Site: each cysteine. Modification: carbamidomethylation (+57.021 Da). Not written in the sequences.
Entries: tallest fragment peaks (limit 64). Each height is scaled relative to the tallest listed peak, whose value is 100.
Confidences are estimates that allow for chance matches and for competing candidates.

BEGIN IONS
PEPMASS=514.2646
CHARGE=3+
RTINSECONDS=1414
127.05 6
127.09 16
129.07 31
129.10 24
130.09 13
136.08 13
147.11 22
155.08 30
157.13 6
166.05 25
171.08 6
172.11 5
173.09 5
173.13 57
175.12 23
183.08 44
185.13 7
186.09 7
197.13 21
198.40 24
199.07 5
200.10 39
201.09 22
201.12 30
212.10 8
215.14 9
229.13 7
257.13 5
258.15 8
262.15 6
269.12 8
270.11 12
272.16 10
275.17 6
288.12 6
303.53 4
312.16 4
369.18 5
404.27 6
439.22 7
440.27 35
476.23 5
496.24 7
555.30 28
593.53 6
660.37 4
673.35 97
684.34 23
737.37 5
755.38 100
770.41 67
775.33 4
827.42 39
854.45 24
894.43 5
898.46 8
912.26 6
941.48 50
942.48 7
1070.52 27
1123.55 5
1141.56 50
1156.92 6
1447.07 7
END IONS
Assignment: AQSIAESVAEDHKR [secure]
Mods: none
Bond coverage: 10 of 13
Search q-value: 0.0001
Source protein: Paramyosin (A0A3Q0KEE5)
Position in protein: 223-236
Measured neutral mass: 1539.772 Da
Order not fixed by the main ion series: A1-Q2, S3-I4, H12-K13
Peak assignments: 175.12 -> y1+ | 440.27 -> y3+ | 555.30 -> y4+ | 684.34 -> y5+ | 755.38 -> y6+ | 854.45 -> y7+ | 941.48 -> y8+ | 1070.52 -> y9+ | 1141.56 -> y10+ | 200.10 -> b2+ | 737.37 -> y6-H2O+ | 1123.55 -> y10-H2O+ | 183.08 -> b2-NH3+ | 269.12 -> b3-H2O+ | 270.11 -> b3-NH3+ | 172.11 -> a2+ | 258.15 -> SVA internal | 272.16 -> SIA internal | 288.12 -> AES internal

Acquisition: The sample under study is from Schistosoma mansoni. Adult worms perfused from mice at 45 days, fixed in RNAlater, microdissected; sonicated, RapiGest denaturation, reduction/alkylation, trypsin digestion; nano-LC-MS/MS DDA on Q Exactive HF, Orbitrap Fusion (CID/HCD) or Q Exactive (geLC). Sample conditions: material: esophageal fragment; time: adult, 45 days after mouse infection. Enzyme: trypsin.